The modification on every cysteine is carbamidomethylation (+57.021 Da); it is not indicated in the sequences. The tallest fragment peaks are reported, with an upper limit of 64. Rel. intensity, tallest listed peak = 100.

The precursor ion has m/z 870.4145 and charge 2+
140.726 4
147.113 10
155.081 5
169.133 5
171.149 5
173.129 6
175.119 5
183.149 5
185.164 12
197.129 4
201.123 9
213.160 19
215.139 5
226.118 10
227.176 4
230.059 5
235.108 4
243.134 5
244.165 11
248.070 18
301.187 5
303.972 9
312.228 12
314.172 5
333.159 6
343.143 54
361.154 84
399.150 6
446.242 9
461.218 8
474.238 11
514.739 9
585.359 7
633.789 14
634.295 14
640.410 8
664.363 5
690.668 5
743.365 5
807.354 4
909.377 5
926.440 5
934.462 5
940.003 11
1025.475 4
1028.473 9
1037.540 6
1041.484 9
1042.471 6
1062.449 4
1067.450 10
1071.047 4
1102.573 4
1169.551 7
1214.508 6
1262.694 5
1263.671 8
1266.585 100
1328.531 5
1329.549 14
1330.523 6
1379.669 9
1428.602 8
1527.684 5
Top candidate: CSLLPQDMMSYIGPK, probability 99%
Mods: only the fixed ones | Precursor mass error: +3.0 ppm | Explained intensity: 53% | Bonds covered: 8 of 14 | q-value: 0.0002 | Organism: Bos taurus | Observed mass: 1738.814 Da | Residues whose order the peaks leave open: C1-S2, P5-D7, S10-I12
Fragment matches: 1266.585: y11, 361.154: b3, 343.143: b3-H2O, 248.070: b2, 244.165: y2, 474.238: b4, 147.113: y1, 226.118: int(PQ), 201.123: int(SL), 446.242: a4, 1379.669: y12, 333.159: a3, 173.129: int(SL-CO), 926.440: y8, 155.081: int(GP), 230.059: b2-H2O, 301.187: y3, 664.363: y6, 227.176: int(LL)

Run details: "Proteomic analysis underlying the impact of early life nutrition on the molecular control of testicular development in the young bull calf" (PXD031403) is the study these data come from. Organism of origin: Bos taurus. The sample: material: testes parenchyma. Protein digestion was performed with trypsin. Spectra were acquired by HCD fragmentation; the instrument was Q Exactive.